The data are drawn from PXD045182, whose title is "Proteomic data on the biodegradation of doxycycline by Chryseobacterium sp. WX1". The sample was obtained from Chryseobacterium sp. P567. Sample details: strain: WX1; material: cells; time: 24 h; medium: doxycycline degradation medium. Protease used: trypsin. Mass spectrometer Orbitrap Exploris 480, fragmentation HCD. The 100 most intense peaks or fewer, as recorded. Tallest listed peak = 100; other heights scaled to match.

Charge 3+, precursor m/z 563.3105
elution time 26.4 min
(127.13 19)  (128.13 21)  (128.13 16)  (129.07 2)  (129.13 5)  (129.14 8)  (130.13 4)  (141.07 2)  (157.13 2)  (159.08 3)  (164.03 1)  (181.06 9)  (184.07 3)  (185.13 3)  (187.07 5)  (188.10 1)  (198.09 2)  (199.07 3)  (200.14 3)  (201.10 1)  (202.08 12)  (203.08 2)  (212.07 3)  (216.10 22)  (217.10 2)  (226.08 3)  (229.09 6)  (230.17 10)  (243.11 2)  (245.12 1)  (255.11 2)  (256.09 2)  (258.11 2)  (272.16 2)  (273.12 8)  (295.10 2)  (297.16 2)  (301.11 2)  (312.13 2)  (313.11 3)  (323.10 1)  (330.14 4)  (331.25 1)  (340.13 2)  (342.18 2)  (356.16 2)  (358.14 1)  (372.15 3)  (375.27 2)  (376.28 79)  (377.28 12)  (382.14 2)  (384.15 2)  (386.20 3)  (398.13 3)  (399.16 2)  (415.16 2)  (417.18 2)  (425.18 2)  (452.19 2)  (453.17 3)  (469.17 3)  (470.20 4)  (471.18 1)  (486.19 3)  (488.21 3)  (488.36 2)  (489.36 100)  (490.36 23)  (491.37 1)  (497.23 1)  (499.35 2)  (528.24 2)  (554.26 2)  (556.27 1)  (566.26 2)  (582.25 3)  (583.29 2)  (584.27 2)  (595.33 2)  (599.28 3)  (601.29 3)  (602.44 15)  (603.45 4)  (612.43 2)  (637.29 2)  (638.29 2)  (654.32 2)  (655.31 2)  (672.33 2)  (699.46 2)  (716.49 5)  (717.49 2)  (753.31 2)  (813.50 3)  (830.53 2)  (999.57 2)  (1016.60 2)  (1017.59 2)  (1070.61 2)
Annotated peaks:
376.28,y1 +K[+229.1629]
489.36,y2 +L
602.44,y3 +L
716.49,y4 +N
830.53,y5 +N
1016.60,y7 +GE
216.10,b2 +SQ
330.14,b3 +N
417.18,b4 +S
488.21,b5 +A
601.29,b6 +L
672.33,b7 +A
699.46,y4-NH3
813.50,y5-NH3
999.57,y7-NH3
1070.61,y8-NH3
198.09,b2-H2O
199.07,b2-NH3
312.13,b3-H2O
313.11,b3-NH3
399.16,b4-H2O
470.20,b5-H2O
471.18,b5-NH3
583.29,b6-H2O
584.27,b6-NH3
654.32,b7-H2O
655.31,b7-NH3
188.10,a2
129.07,internal AG
141.07,internal SA-H2O
157.13,internal AL-CO
159.08,internal SA
185.13,internal AL
187.07,internal GE
201.10,internal NN-CO
229.09,internal NN
243.11,internal QN
255.11,internal NSA-H2O
258.11,internal AGE
272.16,internal SAL
273.12,internal NSA
301.11,internal GEN
340.13,internal ENN-H2O
342.18,internal NNL
358.14,internal ENN
372.15,internal AGEN
386.20,internal NSAL
415.16,internal GENN
230.17,intact tag
127.13,reporter ion
128.13,reporter ion
128.13,reporter ion
129.13,reporter ion
129.14,reporter ion
130.13,reporter ion
217.10,b2 13C
377.28,y1 13C
490.36,y2 13C
491.37,y2 13C2
603.45,y3 13C
717.49,y4 13C
1017.59,y7 13C
Best candidate: SQNSALAGENNLLK[+229.1629]
Probability: 99%
Modified residues: a TMT 6/10/11-plex tag on K14 | Elemental formula: C68[13C]4H123N20[15N]O25 | Error: -0.4 ppm | Cleavages seen: 11 of 13 | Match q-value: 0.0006 | Order not fixed by the main ion series: S1-Q2, G8-E9